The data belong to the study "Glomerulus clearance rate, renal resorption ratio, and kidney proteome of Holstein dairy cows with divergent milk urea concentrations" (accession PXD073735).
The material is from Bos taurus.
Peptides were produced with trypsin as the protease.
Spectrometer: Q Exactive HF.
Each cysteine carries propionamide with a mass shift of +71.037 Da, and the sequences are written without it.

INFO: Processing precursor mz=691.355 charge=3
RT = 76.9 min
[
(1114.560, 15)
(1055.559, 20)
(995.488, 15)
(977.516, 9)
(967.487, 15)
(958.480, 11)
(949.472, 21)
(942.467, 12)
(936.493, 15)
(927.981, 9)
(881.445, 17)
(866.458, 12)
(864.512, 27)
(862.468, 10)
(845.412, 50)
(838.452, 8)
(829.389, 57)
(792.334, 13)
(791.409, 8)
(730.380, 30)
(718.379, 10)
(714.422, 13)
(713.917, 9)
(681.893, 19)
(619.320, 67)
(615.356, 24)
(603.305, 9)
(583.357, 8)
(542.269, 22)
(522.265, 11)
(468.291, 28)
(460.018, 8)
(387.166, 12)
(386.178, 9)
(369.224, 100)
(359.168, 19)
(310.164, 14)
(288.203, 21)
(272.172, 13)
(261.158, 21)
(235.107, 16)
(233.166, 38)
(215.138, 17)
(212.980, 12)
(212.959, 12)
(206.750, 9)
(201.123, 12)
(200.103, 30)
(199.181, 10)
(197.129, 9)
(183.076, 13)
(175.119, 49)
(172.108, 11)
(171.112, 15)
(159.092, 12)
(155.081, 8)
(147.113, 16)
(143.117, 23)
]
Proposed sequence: AVSFHPGGLTFLDDFVPPR (confidence 99%)
PTMs: none; Molecular formula: C98H142N24O26; Calculated mass: 2071.0527 Da; Matched intensity: 40%; Cleavages seen: 12 of 18; Order not shown by the fragments: A1-V2, S3-H5, P6-L9
Peaks accounted for: a2 = 143.117; b2 = 171.112; y1 = 175.119; y2 = 272.172; y3 = 369.224; y4 = 468.291; b5 = 542.269; y5 = 615.356; y6 = 730.380; a9 = 838.452; y7 = 845.412; b9 = 866.458; y17-H2O++ = 942.467; b18++ = 949.472; y8 = 958.480; b10 = 967.487; b11 = 1114.560